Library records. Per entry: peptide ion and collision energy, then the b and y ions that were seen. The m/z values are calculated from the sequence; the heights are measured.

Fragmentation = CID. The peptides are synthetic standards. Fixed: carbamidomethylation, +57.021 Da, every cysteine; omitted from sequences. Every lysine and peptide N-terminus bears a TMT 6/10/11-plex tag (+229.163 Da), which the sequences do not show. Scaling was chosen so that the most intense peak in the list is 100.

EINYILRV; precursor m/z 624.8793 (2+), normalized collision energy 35
274.187	2	y2
359.213	20	b1
387.271	4	y3
472.297	11	b2
500.355	4	y4
566.340	100	b7^2
586.340	25	b3
663.419	8	y5
749.403	50	b4
777.462	16	y6
862.487	59	b5
890.546	28	y7
975.571	30	b6

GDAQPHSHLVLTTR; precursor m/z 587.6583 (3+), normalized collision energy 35
175.119	3	y1
276.167	3	y2
287.192	2	b1
377.214	8	y3
402.219	57	b2
418.217	24	b6^2
420.259	11	y7^2
461.733	43	b7^2
463.775	15	y8^2
473.256	18	b3
490.298	36	y4
530.262	44	b8^2
532.304	5	y9^2
580.830	3	y10^2
589.367	5	y5
601.314	100	b4
636.338	38	b10^2
644.860	6	y11^2
680.378	48	y12^2
692.880	18	b11^2
698.367	5	b5
702.451	52	y6
737.892	1	y13^2
743.404	3	b12^2
793.928	9	b13^2
835.426	21	b6
839.510	46	y7
922.458	7	b7
926.542	46	y8
1063.601	7	y9
1160.653	5	y10

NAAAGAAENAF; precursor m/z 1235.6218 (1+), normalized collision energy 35
344.213	3	b1
415.250	16	b2
486.287	31	b3
557.324	32	b4
614.346	30	b5
685.383	59	b6
750.342	1	y8
756.420	45	b7
821.379	1	y9
885.463	62	b8
999.506	76	b9
1070.543	100	b10

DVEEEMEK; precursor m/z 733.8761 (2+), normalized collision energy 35
345.197	47	b1
376.276	50	y1
444.266	18	b2
505.318	27	y2
512.247	1	y6^2
561.781	4	y7^2
573.308	40	b3
636.359	40	y3
702.351	100	b4
765.401	31	y4
831.393	49	b5
894.444	43	y5
962.434	21	b6
1023.487	35	y6
1091.476	44	b7
1122.555	33	y7

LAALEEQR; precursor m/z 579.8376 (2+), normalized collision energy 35
175.119	6	y1
303.178	82	y2
343.254	20	b1
414.291	18	b2
432.220	28	y3
485.328	21	b3
561.263	6	y4
598.413	20	b4
674.347	7	y5
727.455	61	b5
745.384	16	y6
816.421	33	y7
856.498	100	b6
984.556	12	b7

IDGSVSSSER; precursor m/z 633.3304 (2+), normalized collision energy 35
304.162	1	y2
343.254	14	b1
376.183	5	y7^2
391.194	3	y3
458.281	89	b2
478.226	4	y4
515.303	7	b3
565.258	8	y5
602.335	15	b4
664.326	3	y6
701.403	21	b5
751.358	4	y7
788.435	13	b6
808.380	100	y8
875.467	11	b7
923.406	39	y9
962.499	9	b8
1091.542	41	b9

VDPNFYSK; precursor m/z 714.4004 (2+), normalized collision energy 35
329.239	11	b1
376.276	5	y1
444.266	100	b2
463.308	8	y2
541.318	1	b3
626.371	8	y3
655.361	2	b4
773.440	4	y4
802.430	3	b5
887.482	2	y5
965.493	3	b6
984.535	100	y6
1052.525	2	b7
1099.562	11	y7

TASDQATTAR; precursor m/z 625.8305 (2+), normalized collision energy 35
331.218	8	b1
347.204	1	y3
402.255	8	b2
448.251	3	y4
489.287	5	b3
519.289	4	y5
604.314	100	b4
647.347	58	y6
732.373	7	b5
762.374	5	y7
803.410	13	b6
849.406	8	y8
904.457	6	b7
920.443	12	y9
1005.505	5	b8
1076.542	6	b9

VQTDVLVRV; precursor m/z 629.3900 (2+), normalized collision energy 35
274.187	2	y2
329.239	12	b1
373.256	2	y3
457.297	6	b2
486.340	14	y4
558.345	4	b3
570.851	33	b8^2
585.408	94	y5
673.372	100	b4
700.435	3	y6
772.440	18	b5
801.483	5	y7
885.524	20	b6
929.541	20	y8
984.593	13	b7

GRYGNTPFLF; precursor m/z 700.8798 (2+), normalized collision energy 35
279.170	3	y2
389.214	3	b5^2
426.239	9	y3
439.738	7	b6^2
443.293	2	b2
488.264	5	b7^2
523.292	7	y4
561.798	88	b8^2
606.356	3	b3
618.340	100	b9^2
624.339	1	y5
663.378	1	b4
777.421	4	b5
795.404	1	y7
878.468	10	b6
1122.589	12	b8
1235.673	2	b9

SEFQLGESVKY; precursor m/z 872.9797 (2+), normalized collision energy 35
317.202	4	b1
446.245	25	b2
539.339	29	y2
593.313	19	b3
638.407	13	y3
721.372	51	b4
725.440	42	y4
782.443	100	b10^2
834.456	36	b5
854.482	17	y5
891.477	13	b6
911.504	61	y6
1020.520	36	b7
1024.588	35	y7
1107.552	22	b8
1152.646	13	y8
1206.620	13	b9
1299.715	25	y9
1428.757	7	y10

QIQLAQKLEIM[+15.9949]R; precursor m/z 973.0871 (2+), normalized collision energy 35
322.154	6	y2
358.229	33	b1
435.238	21	y3
471.313	55	b2
564.281	3	y4
599.371	55	b3
617.363	9	y8^2
634.908	42	b7^2
673.905	24	y9^2
677.365	100	y5
691.450	15	b8^2
712.456	61	b4
737.934	18	y10^2
755.971	24	b9^2
783.493	33	b5
794.476	24	y11^2
812.514	30	b10^2
886.031	52	b11^2
911.551	97	b6
1034.623	15	y6
1162.682	18	y7
1233.719	45	y8
1268.809	21	b7
1346.803	21	y9
1381.893	45	b8
1474.861	24	y10
1510.936	67	b9
1587.945	9	y11
1624.020	39	b10
1771.055	24	b11